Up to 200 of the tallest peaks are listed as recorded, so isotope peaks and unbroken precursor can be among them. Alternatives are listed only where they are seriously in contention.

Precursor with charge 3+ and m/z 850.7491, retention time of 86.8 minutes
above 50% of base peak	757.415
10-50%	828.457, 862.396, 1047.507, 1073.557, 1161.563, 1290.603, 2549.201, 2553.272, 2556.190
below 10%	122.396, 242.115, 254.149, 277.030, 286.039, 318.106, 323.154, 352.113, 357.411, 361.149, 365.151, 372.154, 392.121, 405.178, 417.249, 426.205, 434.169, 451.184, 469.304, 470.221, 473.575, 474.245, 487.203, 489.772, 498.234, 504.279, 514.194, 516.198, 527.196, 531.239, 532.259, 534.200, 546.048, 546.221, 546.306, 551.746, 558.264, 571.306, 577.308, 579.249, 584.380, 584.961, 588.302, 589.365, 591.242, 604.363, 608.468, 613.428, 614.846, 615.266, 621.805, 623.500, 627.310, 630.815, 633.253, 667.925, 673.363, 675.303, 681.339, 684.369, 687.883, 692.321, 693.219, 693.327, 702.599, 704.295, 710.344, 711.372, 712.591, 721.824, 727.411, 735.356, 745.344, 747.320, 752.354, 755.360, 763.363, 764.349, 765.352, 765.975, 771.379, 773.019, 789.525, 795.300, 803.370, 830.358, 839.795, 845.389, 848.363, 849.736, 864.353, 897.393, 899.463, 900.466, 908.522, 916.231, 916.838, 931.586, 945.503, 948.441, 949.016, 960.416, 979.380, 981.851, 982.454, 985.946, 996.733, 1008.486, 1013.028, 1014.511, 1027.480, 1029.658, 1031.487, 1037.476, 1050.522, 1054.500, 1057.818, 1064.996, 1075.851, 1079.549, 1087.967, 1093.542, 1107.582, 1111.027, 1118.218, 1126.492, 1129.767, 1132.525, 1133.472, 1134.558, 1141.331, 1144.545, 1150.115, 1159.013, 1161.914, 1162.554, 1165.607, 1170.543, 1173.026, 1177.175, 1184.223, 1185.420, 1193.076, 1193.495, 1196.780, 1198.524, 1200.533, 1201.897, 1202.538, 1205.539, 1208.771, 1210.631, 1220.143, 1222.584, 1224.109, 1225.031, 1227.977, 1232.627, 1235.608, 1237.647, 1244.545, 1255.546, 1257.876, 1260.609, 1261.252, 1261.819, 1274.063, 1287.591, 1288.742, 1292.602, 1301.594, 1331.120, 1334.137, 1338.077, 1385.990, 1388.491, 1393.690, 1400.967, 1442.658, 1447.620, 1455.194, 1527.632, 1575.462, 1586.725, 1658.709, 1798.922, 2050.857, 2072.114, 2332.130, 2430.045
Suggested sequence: EFSSQLAGQVNVEM[+15.9949]DAAPGVDLTR (0.90)
Modified residues: oxidation on M14 | Molecular formula: C107H172N30O40S | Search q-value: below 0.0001 | Protein match: Keratin, type I cytoskeletal 15 (KRT15, P19012) | Organism: Homo sapiens | Residues whose order the peaks leave open: E1-S4, G8-Q9, E13-M14, D15-A16, P18-V20, D21-R24
What each peak is: 504.279 y4, 757.415 y7, 828.457 y8, 1014.511 y10, 1290.603 y12, 752.354 y14++, 1050.522 y20++, 451.184 b4, 579.249 b5, 692.321 b6, 763.363 b7, 948.441 b9, 1047.507 b10, 1161.563 b11, 1260.609 b12, 675.303 b6-NH3, 745.344 b7-H2O, 803.370 b8-NH3, 1144.545 b11-NH3, 1232.627 a12, 254.149 int(PGV), 693.327 b6 isotope

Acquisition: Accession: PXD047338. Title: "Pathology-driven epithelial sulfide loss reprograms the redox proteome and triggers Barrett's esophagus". Species sampled: Homo sapiens. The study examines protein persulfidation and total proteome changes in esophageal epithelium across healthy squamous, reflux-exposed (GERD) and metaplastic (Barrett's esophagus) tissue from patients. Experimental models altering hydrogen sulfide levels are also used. Digestion enzyme: trypsin. The instrument was timsTOF Pro 2.